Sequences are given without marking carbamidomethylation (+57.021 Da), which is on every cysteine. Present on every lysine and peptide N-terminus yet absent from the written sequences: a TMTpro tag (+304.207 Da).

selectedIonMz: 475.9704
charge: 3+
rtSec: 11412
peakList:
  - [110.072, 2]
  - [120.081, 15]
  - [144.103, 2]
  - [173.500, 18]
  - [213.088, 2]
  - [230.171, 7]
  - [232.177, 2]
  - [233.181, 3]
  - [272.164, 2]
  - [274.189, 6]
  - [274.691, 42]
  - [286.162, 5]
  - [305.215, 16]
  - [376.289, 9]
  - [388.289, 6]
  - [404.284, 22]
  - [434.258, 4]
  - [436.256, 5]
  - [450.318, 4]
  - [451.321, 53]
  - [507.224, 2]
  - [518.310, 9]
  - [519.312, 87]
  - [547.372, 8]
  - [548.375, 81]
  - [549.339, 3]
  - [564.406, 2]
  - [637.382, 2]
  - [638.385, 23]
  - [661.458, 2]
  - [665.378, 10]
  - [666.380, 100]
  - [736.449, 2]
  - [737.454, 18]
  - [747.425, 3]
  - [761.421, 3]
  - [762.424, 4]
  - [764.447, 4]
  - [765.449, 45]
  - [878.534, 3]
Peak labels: 666.380: b3 | 519.312: b2 | 548.375: y2 | 451.321: y1 | 765.449: b4 | 274.691: y2²⁺ | 638.385: a3 | 404.284: b1 | 737.454: a4 | 305.215: intact tag | 120.081: imm F | 376.289: a1 | 878.534: b5 | 661.458: y3
Suggested sequence: VDFVIPK
Chance of being right: 95%
Modifications: only the fixed ones; Mass error: +0.4 ppm; Bond coverage: 6 of 6; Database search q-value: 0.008; Measured neutral mass: 1424.889 Da; Residues the ladder does not order: none

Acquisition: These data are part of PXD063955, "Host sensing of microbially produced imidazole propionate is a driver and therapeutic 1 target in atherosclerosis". The sample comes from Mus musculus. The digest was prepared with trypsin. The measurements used Orbitrap Fusion as the mass spectrometer and HCD for fragmentation.